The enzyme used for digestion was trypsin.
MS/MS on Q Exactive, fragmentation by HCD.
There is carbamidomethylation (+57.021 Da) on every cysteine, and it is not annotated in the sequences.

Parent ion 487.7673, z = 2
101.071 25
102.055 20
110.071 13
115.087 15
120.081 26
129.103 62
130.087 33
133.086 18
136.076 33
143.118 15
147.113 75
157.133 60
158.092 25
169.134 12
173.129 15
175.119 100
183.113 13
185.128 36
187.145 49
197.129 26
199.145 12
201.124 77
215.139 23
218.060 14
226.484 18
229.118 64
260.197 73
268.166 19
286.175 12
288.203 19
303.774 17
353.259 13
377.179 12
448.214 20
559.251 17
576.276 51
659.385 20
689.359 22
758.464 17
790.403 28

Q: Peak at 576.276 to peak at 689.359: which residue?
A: The difference is 113.083, which corresponds to leucine or isoleucine (L/I), residue mass 113.084.

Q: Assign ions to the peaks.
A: {"175.119": "y1 +R", "377.179": "y3 +SD", "448.214": "y4 +A", "576.276": "y5 +Q", "689.359": "y6 +I", "790.403": "y7 +T", "185.128": "b2 +AL", "286.175": "b3 +T", "158.092": "y1-17", "559.251": "y5-17", "268.166": "b3-18", "157.133": "a2", "101.071": "immonium Q"}

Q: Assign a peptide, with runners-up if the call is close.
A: ALTIQASDR (0.99)